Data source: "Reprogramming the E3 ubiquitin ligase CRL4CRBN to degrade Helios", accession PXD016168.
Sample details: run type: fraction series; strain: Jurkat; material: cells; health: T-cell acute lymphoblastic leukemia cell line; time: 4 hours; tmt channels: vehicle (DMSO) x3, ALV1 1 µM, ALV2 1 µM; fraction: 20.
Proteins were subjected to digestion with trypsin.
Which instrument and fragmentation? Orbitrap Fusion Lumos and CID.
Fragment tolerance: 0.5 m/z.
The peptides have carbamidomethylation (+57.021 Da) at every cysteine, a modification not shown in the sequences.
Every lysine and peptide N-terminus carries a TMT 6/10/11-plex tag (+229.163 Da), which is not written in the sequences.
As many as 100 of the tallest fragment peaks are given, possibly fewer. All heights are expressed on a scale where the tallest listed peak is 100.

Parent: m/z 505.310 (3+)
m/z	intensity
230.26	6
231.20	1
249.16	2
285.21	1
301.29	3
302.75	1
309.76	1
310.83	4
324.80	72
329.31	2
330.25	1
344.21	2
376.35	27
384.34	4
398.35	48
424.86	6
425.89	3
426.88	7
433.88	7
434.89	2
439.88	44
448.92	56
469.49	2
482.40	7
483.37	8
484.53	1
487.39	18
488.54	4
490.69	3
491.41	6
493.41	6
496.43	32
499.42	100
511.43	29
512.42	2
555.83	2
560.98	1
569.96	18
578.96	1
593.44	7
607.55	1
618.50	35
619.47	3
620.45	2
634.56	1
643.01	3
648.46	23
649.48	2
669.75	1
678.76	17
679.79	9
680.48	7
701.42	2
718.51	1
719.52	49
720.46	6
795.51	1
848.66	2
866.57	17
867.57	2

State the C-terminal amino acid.
K = lysine.

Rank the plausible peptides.
APIHFTIEK
Confidence: 0.99
Competing matches: none found

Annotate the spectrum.
499.42 prec-H2O^3+
324.80 b4^2+
448.92 b6^2+
719.52 y4
398.35 b2 or b5^2+
439.88 b6-H2O^2+
618.50 y3
496.43 b7-H2O^2+
511.43 b3
376.35 y1
648.46 b4
569.96 b8^2+
487.39 y2-H2O
866.57 y5
483.37 a3
433.88 y5^2+
424.86 y5-H2O^2+
720.46 y4 M+1
488.54 y2-H2O M+1
301.29 b1
619.47 y3 M+1
649.48 b4 M+1
512.42 b3 M+1
867.57 y5 M+1
795.51 b5

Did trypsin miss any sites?
No, none.

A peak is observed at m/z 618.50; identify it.
Ion y3 is the peak at m/z 618.50: the last 3 residues (IEK), charge 1+.